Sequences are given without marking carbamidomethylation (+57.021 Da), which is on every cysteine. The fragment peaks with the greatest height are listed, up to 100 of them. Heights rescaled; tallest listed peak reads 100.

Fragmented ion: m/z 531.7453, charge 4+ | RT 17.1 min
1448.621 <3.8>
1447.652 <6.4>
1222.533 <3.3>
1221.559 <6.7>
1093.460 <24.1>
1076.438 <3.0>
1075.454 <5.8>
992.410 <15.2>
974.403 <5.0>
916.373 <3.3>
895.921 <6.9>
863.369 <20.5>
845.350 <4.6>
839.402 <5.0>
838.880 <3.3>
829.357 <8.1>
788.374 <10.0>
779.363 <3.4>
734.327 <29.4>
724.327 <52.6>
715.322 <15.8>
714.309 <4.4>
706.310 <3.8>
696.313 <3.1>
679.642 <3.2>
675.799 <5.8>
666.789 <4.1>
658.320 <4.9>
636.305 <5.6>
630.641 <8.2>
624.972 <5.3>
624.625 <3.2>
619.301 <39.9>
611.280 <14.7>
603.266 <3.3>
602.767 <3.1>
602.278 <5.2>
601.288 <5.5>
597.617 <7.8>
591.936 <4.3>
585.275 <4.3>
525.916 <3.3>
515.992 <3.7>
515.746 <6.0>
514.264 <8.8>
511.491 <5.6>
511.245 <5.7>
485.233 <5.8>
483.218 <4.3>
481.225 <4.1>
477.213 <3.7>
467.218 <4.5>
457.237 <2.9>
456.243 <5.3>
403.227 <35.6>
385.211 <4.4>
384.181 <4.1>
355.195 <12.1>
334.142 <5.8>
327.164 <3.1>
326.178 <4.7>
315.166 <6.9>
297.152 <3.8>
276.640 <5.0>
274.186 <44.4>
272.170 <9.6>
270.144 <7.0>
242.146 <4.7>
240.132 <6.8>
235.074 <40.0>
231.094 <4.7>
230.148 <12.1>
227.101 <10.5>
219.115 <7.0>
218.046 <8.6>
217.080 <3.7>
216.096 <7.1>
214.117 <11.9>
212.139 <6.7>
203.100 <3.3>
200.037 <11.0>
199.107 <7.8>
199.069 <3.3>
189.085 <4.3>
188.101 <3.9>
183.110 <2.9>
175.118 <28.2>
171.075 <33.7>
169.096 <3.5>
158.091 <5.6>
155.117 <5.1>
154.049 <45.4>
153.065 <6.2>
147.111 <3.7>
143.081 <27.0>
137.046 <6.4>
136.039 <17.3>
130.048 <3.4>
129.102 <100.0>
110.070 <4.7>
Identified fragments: y1 +R (175.118), y2 +V (274.186), y3 +E (403.227), y5 +SE (619.301), y6 +D (734.327), y7 +E (863.369), y8 +E (992.410), y9 +T (1093.460), y10 +K (1221.559), y10++ (611.280), y11++ +E (675.799), y12 +P (1447.652), y12++ (724.327), y12+++ (483.218), y13++ +K (788.374), y13+++ (525.916), y15++ +NT (895.921), y15+++ (597.617), y16+++ +V (630.641), b2 +SM(+15.99) (235.074), b3 +V (334.142), y1-NH3 (158.091), y4-H2O (514.264), y5-H2O (601.288), y5-NH3 (602.278), y8-H2O (974.403), y9-H2O (1075.454), y9-NH3 (1076.438), y10-NH3++ (602.767), y11-H2O++ (666.789), y12-H2O++ (715.322), y13-H2O++ (779.363), b2-CH4SO (171.075), b3-CH4SO (270.144), b5-CH4SO (485.233), precursor-CH4SO++++ (515.746), int NT-CO (188.101), int SE-CO (189.085), int SE-H2O (199.069), int PE-CO (199.107), int TE-CO (203.100), int TK-H2O (212.139), int VN (214.117), int NT (216.096), int SE (217.080), int PE (227.101), int TK (230.148), int TE (231.094), int VNT-H2O (297.152), int VNT (315.166), int KPE (355.195), int TKPE (456.243), precursor-CH4SO++++ isotope (515.992), y10-NH3++ isotope (603.266)
Sequence: SM(+15.99)VNTKPEKTEEDSEEVR (very high)
Mass error: -7.9 ppm; Matched intensity: 62%; Bonds covered: 14 of 17; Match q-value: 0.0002; Protein: Hsp90 co-chaperone Cdc37 (CDC37, Q16543); Residues: 127-144

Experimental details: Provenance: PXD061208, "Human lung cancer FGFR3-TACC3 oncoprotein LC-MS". The sample analysed here came from Homo sapiens. Sample conditions: strain: A549; material: cell lysate immunoprecipitate; genotype: FGFR3 overexpression; extract: anti-FLAG immunoprecipitation. Protease for the digest: trypsin. Spectra from Orbitrap Exploris 480, fragmentation method HCD.